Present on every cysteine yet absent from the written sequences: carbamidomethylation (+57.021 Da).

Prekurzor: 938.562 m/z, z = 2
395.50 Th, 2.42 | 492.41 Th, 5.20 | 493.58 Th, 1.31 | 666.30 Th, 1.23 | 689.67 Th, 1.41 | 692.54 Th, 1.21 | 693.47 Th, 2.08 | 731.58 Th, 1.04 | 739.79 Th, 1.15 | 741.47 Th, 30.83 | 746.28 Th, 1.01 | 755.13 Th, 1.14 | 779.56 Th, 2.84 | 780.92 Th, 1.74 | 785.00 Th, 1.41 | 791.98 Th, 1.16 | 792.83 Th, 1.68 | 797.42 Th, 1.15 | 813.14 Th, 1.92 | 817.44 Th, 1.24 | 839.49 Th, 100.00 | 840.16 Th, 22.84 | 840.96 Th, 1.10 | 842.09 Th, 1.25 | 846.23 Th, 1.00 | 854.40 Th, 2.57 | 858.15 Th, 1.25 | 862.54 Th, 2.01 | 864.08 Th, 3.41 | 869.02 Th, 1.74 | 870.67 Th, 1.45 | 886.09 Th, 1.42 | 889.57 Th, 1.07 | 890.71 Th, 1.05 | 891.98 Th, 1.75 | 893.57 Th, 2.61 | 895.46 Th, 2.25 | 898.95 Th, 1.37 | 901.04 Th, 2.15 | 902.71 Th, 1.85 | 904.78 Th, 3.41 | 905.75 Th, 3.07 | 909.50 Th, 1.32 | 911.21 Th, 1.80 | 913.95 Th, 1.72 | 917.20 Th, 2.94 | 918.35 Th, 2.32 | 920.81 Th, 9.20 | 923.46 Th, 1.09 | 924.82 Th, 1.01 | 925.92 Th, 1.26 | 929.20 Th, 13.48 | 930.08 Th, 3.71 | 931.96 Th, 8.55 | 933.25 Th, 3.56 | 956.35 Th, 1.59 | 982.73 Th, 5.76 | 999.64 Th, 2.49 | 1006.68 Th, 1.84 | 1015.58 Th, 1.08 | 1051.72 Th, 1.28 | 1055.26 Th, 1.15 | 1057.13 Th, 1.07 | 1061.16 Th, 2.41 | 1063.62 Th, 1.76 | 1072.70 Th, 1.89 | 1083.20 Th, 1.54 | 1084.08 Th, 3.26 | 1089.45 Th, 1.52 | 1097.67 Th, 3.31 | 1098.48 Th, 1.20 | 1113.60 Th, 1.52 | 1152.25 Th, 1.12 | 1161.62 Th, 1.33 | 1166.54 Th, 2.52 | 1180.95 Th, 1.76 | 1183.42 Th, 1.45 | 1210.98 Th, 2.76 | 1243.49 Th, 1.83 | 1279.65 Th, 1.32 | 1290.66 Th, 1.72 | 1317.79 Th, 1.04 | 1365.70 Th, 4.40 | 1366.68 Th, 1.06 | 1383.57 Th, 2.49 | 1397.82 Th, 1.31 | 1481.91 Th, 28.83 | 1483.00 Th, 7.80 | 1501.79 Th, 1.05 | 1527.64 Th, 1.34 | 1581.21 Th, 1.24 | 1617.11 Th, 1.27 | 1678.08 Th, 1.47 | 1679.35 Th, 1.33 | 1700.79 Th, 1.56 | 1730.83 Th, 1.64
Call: VVPVPSSIDPAVAASIILK
Match confidence: 99%
Competing matches: -
Modifications: none; Calculated monoisotopic mass: 1875.1081 Da; Intensity explained: 53%; Backbone bonds with an ion: 5 of 18; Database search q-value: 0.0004; Neutral mass: 1875.109 Da; Residues whose order the peaks leave open: P3-V4, S6-I8, P10-K19
Matched peaks: 982.73 y10 | 1097.67 y11 | 1481.91 y15 | 741.47 y15^2 | 839.49 y17^2 | 395.50 b4 | 492.41 b5 | 779.56 b8 | 929.20 p-H2O^2 | 493.58 b5 iso1 | 1098.48 y11 iso1 | 1483.00 y15 iso1

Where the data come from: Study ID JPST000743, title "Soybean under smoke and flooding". Digestion enzyme: trypsin. Acquisition was done on LTQ Orbitrap. Low-resolution MS/MS; allow 0.5 m/z on fragment masses.